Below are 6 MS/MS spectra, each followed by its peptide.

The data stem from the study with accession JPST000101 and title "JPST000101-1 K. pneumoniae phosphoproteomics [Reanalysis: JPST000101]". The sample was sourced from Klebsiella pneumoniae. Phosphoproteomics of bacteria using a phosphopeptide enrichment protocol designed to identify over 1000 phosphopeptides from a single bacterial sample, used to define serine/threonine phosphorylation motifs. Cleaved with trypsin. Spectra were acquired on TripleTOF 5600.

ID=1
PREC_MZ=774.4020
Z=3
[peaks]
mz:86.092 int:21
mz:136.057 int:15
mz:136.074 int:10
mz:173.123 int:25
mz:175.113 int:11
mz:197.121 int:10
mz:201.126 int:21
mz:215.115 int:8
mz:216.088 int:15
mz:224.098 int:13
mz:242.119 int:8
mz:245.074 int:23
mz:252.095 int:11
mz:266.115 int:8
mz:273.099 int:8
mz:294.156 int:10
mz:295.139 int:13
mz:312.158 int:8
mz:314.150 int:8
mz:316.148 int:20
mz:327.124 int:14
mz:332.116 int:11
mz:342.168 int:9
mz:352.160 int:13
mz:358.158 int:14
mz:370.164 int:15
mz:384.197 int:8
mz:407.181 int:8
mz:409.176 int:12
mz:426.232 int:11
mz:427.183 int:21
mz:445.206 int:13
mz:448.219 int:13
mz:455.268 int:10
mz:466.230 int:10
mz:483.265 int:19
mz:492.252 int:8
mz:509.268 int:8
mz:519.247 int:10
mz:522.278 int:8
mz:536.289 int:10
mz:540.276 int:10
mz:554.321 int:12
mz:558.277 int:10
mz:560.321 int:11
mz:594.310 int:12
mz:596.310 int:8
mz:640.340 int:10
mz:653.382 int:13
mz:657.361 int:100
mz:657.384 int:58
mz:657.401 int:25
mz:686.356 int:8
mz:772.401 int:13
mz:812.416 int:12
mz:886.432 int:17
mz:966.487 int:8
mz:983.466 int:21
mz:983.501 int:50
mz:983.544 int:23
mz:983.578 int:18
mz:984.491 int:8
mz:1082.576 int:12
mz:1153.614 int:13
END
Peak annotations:
m/z 201.126: b2
m/z 215.115: y2-NH3
m/z 316.148: b3
m/z 427.183: b4-H2O
m/z 492.252: y9 2+
m/z 540.276: b5-H2O
m/z 558.277: b5
m/z 560.321: y5
m/z 640.340: y6-NH3
m/z 657.361: y6
m/z 772.401: y7
m/z 886.432: y8
m/z 966.487: y9-NH3
m/z 983.501: y9
m/z 1082.576: y10
m/z 1153.614: y11
Peptide candidates:
1) SLDELQPGSQIAVPNDPTNLGR - highly likely
Mods: none; Monoisotopic mass: 2320.1659 Da; Cleavages seen: 10 of 21

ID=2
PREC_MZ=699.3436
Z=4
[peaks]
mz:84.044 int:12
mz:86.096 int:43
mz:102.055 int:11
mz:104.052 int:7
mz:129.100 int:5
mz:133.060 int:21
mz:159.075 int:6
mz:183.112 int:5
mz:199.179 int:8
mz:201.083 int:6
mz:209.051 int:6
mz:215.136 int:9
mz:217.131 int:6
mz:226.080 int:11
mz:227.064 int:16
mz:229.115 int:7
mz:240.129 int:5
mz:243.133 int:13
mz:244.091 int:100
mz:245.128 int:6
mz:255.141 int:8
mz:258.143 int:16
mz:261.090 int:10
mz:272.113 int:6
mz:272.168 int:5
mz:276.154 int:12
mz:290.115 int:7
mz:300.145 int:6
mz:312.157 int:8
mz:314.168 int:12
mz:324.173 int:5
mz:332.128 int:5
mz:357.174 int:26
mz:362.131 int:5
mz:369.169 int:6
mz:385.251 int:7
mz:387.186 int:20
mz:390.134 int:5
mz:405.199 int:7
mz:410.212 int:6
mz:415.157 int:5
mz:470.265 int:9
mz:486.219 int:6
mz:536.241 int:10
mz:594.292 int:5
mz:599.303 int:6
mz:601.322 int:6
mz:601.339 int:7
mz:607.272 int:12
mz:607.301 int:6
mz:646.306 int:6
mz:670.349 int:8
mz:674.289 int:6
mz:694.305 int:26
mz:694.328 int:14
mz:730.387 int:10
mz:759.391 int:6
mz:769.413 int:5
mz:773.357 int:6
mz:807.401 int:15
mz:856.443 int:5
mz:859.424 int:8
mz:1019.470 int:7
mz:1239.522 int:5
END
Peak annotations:
m/z 84.044: immonium E-H2O
m/z 86.096: immonium L/I
m/z 102.055: immonium E
m/z 104.052: immonium M
m/z 255.141: y2-NH3
m/z 272.168: y2
m/z 357.174: y6-NH3 2+
m/z 385.251: y3
m/z 601.322: y5
m/z 856.443: b9
m/z 1239.522: y10
Peptide candidates:
1) AGIPFVAEAMEVLGGIGYC(cam)EESELPR - highly likely
Mods: carbamidomethylation on C19; Monoisotopic mass: 2793.3354 Da; Cleavages seen: 5 of 25

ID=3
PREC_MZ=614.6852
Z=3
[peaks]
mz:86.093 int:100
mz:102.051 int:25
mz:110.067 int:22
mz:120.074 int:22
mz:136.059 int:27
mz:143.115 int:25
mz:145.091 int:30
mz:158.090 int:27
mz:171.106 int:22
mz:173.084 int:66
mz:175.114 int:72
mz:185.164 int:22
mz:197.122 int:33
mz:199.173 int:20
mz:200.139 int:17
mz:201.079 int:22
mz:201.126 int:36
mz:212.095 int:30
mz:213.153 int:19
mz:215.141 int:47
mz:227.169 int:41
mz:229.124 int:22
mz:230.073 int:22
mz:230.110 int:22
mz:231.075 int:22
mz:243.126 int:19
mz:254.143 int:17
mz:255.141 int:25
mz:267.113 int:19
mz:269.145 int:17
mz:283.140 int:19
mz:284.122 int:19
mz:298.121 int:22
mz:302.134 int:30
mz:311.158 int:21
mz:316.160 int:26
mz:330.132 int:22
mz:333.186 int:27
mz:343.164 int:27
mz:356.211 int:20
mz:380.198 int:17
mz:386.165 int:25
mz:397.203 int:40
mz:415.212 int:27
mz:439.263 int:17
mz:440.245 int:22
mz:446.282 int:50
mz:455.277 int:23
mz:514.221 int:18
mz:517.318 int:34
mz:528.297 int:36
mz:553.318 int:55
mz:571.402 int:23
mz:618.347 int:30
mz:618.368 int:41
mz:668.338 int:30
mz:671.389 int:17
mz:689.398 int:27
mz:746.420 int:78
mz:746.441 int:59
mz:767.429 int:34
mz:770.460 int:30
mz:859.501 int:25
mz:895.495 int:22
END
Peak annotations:
m/z 158.090: y1-NH3
m/z 284.122: b3-H2O
m/z 302.134: b3
m/z 316.160: y3-NH3
m/z 333.186: y3
m/z 397.203: b4-H2O
m/z 415.212: b4
m/z 517.318: y5
m/z 528.297: b5
m/z 618.347: y6
m/z 671.389: y7-H2O
m/z 689.398: y7
m/z 746.420: y8
m/z 859.501: y9
Peptide candidates:
1) TAELLLEVNLGATAIGTR - almost certain
Mods: none; Monoisotopic mass: 1841.0258 Da; Cleavages seen: 9 of 17

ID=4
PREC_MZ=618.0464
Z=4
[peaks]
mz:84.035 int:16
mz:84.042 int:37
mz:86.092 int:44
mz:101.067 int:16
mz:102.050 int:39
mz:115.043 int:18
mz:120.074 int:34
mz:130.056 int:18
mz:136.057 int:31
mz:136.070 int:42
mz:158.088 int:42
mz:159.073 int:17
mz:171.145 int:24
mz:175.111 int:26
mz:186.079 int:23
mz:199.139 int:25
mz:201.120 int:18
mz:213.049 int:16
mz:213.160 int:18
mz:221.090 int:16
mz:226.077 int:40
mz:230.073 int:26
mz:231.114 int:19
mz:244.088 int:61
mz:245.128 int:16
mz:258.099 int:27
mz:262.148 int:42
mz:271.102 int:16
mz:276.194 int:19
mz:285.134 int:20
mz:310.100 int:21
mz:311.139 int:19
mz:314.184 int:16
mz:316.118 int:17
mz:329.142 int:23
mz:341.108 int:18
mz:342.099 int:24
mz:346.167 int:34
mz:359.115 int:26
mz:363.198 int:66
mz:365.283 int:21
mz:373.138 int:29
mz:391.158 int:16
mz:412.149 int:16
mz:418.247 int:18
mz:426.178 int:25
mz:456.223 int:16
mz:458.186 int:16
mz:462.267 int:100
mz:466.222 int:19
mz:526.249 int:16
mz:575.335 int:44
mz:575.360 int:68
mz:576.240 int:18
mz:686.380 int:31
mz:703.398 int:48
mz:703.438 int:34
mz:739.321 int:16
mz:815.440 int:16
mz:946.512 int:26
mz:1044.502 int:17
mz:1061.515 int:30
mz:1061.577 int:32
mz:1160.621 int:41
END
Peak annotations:
m/z 245.128: y2-NH3
m/z 262.148: y2
m/z 329.142: VDN internal
m/z 346.167: y3-NH3
m/z 363.198: y3
m/z 373.138: DQE internal
m/z 391.158: GGEF internal
m/z 412.149: b5-NH3
m/z 458.186: VDNE internal
m/z 462.267: y4
m/z 575.360: y5
m/z 576.240: b6
m/z 686.380: y6-NH3
m/z 703.398: y6
m/z 815.440: y7-NH3
m/z 946.512: y8
m/z 1044.502: y9-NH3
m/z 1061.515: y9
Peptide candidates:
1) NAGGEFYDQEVVVDNEQLVTSR - highly likely
Mods: none; Monoisotopic mass: 2468.1456 Da; Cleavages seen: 8 of 21

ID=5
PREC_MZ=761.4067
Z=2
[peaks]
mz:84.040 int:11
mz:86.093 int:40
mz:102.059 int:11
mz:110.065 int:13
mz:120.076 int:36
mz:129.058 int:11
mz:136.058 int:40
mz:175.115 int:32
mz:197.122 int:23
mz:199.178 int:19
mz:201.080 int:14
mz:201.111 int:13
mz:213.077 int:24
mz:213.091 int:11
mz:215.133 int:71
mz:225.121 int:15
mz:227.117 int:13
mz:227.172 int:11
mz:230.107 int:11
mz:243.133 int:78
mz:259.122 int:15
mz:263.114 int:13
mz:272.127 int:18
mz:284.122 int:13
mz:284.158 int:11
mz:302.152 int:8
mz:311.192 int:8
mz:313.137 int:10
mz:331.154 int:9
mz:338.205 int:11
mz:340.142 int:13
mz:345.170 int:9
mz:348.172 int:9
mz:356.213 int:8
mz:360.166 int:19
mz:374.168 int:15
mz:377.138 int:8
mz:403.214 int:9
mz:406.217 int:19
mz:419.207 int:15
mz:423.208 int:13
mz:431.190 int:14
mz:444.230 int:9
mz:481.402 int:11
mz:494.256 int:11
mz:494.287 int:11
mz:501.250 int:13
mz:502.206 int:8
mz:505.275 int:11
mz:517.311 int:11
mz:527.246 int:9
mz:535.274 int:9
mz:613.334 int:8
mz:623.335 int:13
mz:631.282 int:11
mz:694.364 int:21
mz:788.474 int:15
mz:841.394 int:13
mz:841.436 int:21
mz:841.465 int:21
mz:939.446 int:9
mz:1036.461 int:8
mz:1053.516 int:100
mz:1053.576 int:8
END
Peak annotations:
m/z 225.121: b2-H2O
m/z 243.133: b2
m/z 272.127: AEA internal
m/z 338.205: b3-H2O
m/z 356.213: b3
m/z 406.217: y3-NH3
m/z 527.246: y9 2+
m/z 694.364: y6
m/z 841.436: y7
m/z 1036.461: y9-NH3
m/z 1053.516: y9
Peptide candidates:
1) EILLPDFAEAFTR - highly likely
Mods: none; Monoisotopic mass: 1520.7875 Da; Cleavages seen: 5 of 12

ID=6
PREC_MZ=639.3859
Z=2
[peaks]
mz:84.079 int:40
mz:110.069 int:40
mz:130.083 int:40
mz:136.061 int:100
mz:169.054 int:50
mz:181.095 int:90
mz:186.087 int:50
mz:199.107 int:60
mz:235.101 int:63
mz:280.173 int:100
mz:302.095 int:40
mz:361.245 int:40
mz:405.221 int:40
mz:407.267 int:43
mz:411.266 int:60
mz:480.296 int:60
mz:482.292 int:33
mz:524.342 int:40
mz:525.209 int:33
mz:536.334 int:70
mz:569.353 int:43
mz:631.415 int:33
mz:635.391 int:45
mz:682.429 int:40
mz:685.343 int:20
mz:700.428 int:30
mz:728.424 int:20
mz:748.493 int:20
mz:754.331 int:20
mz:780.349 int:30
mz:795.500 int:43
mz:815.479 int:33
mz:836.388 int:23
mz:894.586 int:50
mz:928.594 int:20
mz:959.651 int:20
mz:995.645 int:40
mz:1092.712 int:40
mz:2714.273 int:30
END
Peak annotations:
m/z 84.079: immonium K-NH3
m/z 110.069: immonium H
m/z 186.087: b2
m/z 361.245: y3
m/z 480.296: y4-H2O
m/z 682.429: y6
m/z 795.500: y7
m/z 894.586: y8
Peptide candidates:
1) GQPTVILAHTIK - highly likely
Mods: none; Monoisotopic mass: 1276.7503 Da; Cleavages seen: 5 of 11